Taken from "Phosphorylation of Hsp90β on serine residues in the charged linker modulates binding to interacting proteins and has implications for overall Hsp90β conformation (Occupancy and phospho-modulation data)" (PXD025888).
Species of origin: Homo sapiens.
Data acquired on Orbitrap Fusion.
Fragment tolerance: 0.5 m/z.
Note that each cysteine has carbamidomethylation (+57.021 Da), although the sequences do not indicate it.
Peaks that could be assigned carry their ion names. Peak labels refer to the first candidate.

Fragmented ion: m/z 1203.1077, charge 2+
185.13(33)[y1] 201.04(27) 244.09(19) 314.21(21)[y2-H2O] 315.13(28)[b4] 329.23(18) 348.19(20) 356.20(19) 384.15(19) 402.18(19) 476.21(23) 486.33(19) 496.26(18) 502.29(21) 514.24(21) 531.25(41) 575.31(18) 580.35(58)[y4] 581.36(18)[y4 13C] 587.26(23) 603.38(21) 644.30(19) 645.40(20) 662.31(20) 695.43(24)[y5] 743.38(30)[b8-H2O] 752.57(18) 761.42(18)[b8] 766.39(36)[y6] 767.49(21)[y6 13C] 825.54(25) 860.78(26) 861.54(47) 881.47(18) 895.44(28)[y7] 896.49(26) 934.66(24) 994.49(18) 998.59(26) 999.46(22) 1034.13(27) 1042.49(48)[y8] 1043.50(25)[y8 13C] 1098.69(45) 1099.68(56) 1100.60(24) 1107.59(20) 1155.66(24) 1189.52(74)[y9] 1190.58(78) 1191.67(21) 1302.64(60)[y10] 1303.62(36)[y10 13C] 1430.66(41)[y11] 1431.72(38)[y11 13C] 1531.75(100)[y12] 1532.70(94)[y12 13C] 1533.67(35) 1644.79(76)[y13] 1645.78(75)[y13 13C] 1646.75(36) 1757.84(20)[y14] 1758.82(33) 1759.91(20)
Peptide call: VSAGADFIITQLFFEADTFFR(+10)
Chance of being right: 99%
Monoisotopic mass: 2404.1979 Da
Matched intensity: 48%
Cleavages seen: 13 of 20
Protein: Methylenetetrahydrofolate reductase (NADPH) (MTHFR, P42898)
Residues: 218-238
Residues the ladder does not order: V1-G4, A5-F7, T18-F20